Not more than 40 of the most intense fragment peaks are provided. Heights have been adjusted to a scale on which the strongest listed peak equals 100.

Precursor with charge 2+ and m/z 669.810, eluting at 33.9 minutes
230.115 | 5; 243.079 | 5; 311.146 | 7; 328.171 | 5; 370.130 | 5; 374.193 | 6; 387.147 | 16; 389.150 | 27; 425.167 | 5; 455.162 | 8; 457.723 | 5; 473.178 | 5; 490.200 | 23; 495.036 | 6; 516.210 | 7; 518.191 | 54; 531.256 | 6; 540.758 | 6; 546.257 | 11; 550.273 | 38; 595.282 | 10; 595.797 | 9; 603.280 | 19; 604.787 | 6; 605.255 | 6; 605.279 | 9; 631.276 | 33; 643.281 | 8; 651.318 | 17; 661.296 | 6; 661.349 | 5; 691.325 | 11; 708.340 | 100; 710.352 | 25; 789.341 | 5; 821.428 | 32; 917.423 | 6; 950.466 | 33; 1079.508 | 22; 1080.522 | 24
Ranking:
1. MQEEIGTGGGGFR [99%]
Modified residues: none; Calculated mass: 1337.6034 Da; Intensity explained: 66%; Bonds covered: 6 of 12; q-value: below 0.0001; Observed mass: 1337.605 Da
Explained peaks:
  708.340 y8
  518.191 b4
  550.273 y6
  631.276 b5
  950.466 y10
  821.428 y9
  389.150 b3
  1079.508 y11
  603.280 a5
  651.318 y7
  691.325 y8-NH3
  595.282 y12-H2O²⁺
  531.256 y11-H2O²⁺
  661.296 parent-NH3²⁺
  789.341 b7
  243.079 b2-NH3

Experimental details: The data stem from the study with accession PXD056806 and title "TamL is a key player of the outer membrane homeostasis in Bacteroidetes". Sample origin: Flavobacterium johnsoniae. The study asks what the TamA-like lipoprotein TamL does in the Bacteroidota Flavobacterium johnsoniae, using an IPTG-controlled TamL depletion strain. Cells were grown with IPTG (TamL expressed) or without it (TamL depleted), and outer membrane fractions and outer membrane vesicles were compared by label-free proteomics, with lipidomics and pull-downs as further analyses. Sample details: medium: CYE medium. The digesting enzyme was trypsin. Source instrument: timsTOF Pro.